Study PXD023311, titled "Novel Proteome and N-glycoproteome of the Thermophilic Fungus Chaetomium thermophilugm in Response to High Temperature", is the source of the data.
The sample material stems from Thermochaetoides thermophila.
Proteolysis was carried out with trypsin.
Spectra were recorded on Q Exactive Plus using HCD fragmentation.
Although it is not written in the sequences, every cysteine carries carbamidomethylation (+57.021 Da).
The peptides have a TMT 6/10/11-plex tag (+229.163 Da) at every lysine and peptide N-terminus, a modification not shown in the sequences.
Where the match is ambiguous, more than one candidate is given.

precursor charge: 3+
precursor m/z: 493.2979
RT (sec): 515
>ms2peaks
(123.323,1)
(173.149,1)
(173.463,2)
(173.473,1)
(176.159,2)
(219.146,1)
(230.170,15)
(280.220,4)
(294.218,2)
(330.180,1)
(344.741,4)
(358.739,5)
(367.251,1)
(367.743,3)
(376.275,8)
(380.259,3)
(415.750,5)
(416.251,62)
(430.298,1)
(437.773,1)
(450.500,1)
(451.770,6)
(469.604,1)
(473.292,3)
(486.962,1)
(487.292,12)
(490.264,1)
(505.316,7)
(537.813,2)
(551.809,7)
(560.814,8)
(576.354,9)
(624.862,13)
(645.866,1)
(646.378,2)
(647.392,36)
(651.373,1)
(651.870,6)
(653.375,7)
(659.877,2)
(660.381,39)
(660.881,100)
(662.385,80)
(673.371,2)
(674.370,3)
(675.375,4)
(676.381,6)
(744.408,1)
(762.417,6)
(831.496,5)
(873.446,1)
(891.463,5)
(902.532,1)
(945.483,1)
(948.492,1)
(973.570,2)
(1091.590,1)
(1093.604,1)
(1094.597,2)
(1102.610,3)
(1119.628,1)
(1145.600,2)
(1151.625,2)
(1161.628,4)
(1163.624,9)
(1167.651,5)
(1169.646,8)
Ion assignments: {"y1 +K": 376.28, "y2 +E": 505.32, "y3 +A": 576.35, "y4 +A": 647.39, "y5 +D": 762.42, "y6 +E": 891.46, "b1 2+ +K": 294.22, "b2 2+ +E": 358.74, "b3 +D": 831.50, "b3 2+": 416.25, "b4 +A": 902.53, "b4 2+": 451.77, "b5 +A": 973.57, "b5 2+": 487.29, "b6 +E": 1102.61, "b6 2+": 551.81, "y5-H2O": 744.41, "y6-H2O": 873.45, "cleaved tag": 230.17}
Best hit: KEDAAEK [very strong, 99%]
Modified residues: only the fixed ones | Elemental formula: C56[13C]12H115N12[15N]3O20 | Calculated monoisotopic mass: 1476.8756 Da | Mass error: -2.5 ppm | Backbone bonds with an ion: 6 of 6 | Protein match: threonine--tRNA ligase (CTHT_0048800, G0SB41) | Taxon: Chaetomium thermophilum | Measured neutral mass: 1476.872 Da | Order taken from the database: none